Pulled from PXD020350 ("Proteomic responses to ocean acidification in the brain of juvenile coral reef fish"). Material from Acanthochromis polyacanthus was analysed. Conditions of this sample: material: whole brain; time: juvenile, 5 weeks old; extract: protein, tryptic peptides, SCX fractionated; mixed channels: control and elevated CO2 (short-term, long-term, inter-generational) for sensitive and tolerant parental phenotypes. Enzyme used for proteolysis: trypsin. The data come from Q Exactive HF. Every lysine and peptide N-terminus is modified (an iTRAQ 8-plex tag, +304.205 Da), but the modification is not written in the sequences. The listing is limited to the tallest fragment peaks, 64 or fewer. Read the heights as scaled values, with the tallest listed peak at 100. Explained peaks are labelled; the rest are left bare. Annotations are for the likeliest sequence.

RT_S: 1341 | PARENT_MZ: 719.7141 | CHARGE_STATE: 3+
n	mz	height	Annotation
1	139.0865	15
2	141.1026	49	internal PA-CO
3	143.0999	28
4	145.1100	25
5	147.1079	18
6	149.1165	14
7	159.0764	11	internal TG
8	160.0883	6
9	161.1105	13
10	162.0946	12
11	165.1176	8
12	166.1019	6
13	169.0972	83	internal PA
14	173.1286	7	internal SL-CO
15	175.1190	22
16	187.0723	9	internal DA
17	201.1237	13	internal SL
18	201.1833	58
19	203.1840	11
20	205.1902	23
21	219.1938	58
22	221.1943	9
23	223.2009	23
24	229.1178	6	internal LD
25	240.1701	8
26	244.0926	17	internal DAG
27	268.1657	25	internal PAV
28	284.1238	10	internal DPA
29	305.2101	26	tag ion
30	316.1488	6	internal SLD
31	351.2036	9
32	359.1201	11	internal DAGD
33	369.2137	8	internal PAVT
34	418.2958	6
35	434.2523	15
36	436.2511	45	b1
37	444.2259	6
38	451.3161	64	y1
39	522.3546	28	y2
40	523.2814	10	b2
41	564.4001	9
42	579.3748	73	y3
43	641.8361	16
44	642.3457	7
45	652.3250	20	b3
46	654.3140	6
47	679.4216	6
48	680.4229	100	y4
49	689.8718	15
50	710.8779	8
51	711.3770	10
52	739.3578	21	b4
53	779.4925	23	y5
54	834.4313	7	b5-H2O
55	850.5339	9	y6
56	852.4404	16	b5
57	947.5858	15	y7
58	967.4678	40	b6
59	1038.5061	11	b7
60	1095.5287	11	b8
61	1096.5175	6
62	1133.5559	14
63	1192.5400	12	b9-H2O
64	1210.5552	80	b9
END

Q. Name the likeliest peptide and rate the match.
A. MSESLDAGDPAVTGAK
Reliability: confident, 99%
Also possible: nothing close

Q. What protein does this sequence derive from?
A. Ras-related protein Rab-3 (RAB3A, A0A3Q1GV47), residues 186 to 201.

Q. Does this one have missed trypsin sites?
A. The peptide contains none.

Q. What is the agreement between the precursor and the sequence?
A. Theoretical m/z 719.7154; mass error -1.8 ppm.

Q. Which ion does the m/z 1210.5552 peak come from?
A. The ion b9 gives the peak at m/z 1210.5552; it corresponds to the first 9 residues (MSESLDAGD), charge 1+.